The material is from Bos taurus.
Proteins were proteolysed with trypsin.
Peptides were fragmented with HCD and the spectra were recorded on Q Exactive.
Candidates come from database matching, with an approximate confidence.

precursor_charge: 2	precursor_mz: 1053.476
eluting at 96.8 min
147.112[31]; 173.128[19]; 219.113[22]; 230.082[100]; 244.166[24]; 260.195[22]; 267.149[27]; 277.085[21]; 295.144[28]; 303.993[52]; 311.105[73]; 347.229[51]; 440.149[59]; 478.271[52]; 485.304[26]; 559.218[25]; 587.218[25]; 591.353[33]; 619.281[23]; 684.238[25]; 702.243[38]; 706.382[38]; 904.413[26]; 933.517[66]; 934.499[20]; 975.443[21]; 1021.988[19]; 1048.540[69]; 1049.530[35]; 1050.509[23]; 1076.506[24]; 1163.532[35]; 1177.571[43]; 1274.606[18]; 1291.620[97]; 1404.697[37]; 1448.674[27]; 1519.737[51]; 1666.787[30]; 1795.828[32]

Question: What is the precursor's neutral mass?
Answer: 2104.937 Da; that is (m/z − 1.00728) times 2.

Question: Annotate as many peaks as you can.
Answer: 147.112 -> y1 +K | 260.195 -> y2 +L | 347.229 -> y3 +S | 478.271 -> y4 +M | 591.353 -> y5 +I | 706.382 -> y6 +D | 933.517 -> y9 +GGI | 1048.540 -> y10 +D | 1177.571 -> y11 +E | 1291.620 -> y12 +N | 1404.697 -> y13 +L | 1519.737 -> y14 +D | 1666.787 -> y15 +F | 1795.828 -> y16 +E | 311.105 -> b2 +YM[+15.9949] | 440.149 -> b3 +E | 587.218 -> b4 +F | 702.243 -> b5 +D | 1274.606 -> y12-NH3 | 684.238 -> b5-H2O | 559.218 -> a4 | 277.085 -> int. M[+15.9949]E

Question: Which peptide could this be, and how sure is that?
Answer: {"YM[+15.9949]EFDLNEDGGIDIMSLK": "99%"}

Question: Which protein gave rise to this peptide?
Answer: Allograft inflammatory factor 1 (AIF1, Q9BDK2), residues 54 to 71.